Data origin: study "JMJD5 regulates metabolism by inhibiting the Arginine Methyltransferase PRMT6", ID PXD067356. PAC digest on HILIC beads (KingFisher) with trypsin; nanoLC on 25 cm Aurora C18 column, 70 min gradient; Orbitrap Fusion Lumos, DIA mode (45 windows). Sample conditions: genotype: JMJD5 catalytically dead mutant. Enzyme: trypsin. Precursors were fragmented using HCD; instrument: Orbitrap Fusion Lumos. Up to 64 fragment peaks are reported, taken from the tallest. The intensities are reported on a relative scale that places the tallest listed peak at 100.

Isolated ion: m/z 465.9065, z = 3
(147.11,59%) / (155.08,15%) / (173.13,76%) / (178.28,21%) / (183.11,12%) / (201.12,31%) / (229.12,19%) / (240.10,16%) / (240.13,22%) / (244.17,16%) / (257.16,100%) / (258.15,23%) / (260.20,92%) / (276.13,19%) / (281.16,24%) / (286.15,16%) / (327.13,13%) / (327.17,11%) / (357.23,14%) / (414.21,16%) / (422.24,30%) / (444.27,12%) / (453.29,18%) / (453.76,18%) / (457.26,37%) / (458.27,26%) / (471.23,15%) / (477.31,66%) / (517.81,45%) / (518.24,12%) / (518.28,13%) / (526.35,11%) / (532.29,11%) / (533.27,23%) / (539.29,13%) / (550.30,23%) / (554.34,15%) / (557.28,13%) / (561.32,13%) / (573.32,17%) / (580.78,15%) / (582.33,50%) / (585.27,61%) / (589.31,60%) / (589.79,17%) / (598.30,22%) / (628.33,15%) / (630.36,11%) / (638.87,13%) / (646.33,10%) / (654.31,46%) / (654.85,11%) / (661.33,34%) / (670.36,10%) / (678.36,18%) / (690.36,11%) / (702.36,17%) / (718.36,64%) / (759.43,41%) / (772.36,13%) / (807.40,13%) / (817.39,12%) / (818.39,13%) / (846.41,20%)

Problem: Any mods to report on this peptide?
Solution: No modifications to list.

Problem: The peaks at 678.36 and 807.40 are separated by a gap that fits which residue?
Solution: The separation is 129.04, consistent with glutamate (E) at residue mass 129.04.

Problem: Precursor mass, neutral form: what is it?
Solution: From (m/z − 1.00728) × 3 we get 1394.698 Da.

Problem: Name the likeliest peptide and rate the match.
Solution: SLRTMEQQFQK, 99%

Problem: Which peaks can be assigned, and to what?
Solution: 147.11 y1, 173.13 a2, 183.11 b2-H2O, 201.12 b2, 257.16 y2-H2O, 258.15 y2-NH3, 286.15 b5-H2O++, 357.23 b3, 422.24 y3, 458.27 b4, 518.24 internal RTME, 532.29 y4-H2O, 533.27 y4-NH3, 550.30 y4, 561.32 a5, 589.31 b5, 589.79 y9-NH3++, 598.30 y9++, 654.85 y10++, 661.33 y5-NH3, 678.36 y5, 690.36 a6, 718.36 b6, 807.40 y6, 846.41 b7

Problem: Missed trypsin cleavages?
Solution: Yes: after R3 (1 in all).